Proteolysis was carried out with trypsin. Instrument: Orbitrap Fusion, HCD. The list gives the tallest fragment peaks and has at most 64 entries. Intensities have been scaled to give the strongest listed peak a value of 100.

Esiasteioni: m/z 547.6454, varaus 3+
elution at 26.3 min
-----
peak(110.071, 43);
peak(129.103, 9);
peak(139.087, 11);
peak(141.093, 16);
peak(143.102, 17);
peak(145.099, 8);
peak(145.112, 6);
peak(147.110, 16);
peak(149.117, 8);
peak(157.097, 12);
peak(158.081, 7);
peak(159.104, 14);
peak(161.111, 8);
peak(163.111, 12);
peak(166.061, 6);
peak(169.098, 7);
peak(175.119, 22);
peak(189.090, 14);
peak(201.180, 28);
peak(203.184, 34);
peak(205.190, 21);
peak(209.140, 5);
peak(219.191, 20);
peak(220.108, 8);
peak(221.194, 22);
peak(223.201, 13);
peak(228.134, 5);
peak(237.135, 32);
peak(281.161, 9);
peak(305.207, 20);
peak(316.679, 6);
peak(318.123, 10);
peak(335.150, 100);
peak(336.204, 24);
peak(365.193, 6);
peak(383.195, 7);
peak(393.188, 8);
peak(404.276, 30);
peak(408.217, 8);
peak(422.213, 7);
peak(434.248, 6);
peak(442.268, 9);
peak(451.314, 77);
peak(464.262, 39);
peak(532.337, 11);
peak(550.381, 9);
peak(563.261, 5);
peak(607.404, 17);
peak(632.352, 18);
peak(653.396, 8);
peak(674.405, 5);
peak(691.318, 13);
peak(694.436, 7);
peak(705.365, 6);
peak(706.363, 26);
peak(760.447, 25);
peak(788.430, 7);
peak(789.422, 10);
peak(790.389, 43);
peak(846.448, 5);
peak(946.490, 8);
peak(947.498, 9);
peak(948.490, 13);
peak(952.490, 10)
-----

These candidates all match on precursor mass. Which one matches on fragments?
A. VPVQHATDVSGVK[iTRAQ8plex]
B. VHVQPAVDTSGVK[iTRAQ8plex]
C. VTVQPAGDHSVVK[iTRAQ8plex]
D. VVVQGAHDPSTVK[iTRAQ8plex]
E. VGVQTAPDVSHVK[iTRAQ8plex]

VHVQPAVDTSGVK[iTRAQ8plex], candidate B.

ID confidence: 99%
Assigned peaks: 110.07 [imm(H)], 209.14 [a2], 237.14 [b2], 281.16 [b5^2], 316.68 [b6^2], 336.20 [b3], 365.19 [internal-HVQ], 383.20 [internal-PAVD], 451.31 [y1], 464.26 [b4], 550.38 [y2], 607.40 [y3], 632.35 [b6], 694.44 [y4], 846.45 [b8], 947.50 [b9]